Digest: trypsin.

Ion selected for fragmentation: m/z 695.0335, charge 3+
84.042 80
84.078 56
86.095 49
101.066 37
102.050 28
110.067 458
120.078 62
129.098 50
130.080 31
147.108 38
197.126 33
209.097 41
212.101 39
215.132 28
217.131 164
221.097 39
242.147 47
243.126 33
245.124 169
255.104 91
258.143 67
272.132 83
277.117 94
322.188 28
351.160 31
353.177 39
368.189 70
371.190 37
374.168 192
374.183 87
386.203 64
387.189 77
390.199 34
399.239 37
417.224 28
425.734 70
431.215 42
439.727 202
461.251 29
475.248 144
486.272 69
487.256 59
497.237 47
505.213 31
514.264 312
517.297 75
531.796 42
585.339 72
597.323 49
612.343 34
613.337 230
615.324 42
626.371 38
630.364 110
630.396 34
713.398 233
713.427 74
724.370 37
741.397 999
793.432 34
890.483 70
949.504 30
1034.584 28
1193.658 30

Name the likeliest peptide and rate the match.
{"DRIEVQHALMPFELQEK": "high, 99%"}

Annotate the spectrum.
| m/z | ion |
|---|---|
| 86.095 | imm. L/I |
| 147.108 | y1 |
| 242.147 | internal LQ |
| 255.104 | b2-17 |
| 258.143 | y2-18 |
| 272.132 | b2 |
| 277.117 | internal FE |
| 322.188 | internal HAL |
| 368.189 | b3-17 |
| 371.190 | b6^2+ |
| 374.168 | internal PFE |
| 386.203 | y3-18 |
| 387.189 | y3-17 |
| 390.199 | internal FEL |
| 399.239 | internal RIE |
| 431.215 | b7-17^2+ |
| 439.727 | b7^2+ |
| 475.248 | b8^2+ |
| 486.272 | a4 |
| 487.256 | internal PFEL |
| 497.237 | b4-17 |
| 505.213 | internal MPFE |
| 514.264 | b4 |
| 517.297 | y4 |
| 531.796 | b9^2+ |
| 585.339 | a5 |
| 597.323 | b10^2+ |
| 613.337 | b5 |
| 615.324 | internal PFELQ |
| 713.398 | a6 |
| 724.370 | b6-17 |
| 741.397 | b6 |
| 793.432 | y6 |
| 890.483 | y7 |
| 949.504 | b8 |
| 1193.658 | b10 |

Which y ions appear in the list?
y1, y4, y6 and y7.

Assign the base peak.
The ion observed at m/z 741.397 is b6. It represents the first 6 residues (DRIEVQ), charge 1+.

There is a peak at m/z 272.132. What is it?
That peak, m/z 272.132, is b2: the first 2 residues (DR), charge 1+.